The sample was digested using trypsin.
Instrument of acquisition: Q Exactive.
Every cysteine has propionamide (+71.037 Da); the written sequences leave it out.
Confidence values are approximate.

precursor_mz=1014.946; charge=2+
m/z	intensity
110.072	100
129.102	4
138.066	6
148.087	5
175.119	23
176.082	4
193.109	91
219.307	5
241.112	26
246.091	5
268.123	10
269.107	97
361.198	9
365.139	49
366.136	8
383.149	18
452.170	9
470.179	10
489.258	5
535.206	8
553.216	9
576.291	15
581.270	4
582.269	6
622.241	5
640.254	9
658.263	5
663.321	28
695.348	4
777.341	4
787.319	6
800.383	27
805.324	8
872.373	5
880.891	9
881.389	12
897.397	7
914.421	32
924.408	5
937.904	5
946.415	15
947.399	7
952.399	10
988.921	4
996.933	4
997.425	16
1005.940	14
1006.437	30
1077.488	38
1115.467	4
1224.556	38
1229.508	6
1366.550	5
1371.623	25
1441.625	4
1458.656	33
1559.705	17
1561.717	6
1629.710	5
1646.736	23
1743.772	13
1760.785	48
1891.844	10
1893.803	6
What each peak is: 175.12 y1 +R; 361.20 y2 +W; 489.26 y3 +Q; 576.29 y4 +S; 663.32 y5 +S; 800.38 y6 +H; 914.42 y7 +N; 1077.49 y8 +Y; 1224.56 y9 +F; 1371.62 y10 +F; 1458.66 y11 +S; 1559.71 y12 +T; 1646.74 y13 +S; 1760.79 y14 +N; 880.89 y14^2; 946.42 y15^2 +M; 269.11 b2 +HM; 383.15 b3 +N; 470.18 b4 +S; 658.26 b6 +TS; 805.32 b7 +F; 952.40 b8 +F; 1115.47 b9 +Y; 1229.51 b10 +N; 1366.55 b11 +H; 897.40 y7-NH3; 1441.63 y11-NH3; 1629.71 y13-NH3; 1743.77 y14-NH3; 872.37 y14-NH3^2; 937.90 y15-NH3^2; 365.14 b3-H2O; 452.17 b4-H2O; 553.22 b5-H2O; 640.25 b6-H2O; 787.32 b7-H2O; 241.11 a2; 777.34 a7; 924.41 a8; 1005.94 precursor-H2O^2; 1006.44 precursor-NH3^2; 246.09 int MN; 110.07 H immonium; 881.39 y14^2 13C
Best hit: HMNSTSFFYNHSSQWR [firm]
Modifications: none; Calculated mass: 2027.8697 Da; Share of listed intensity explained: 80%; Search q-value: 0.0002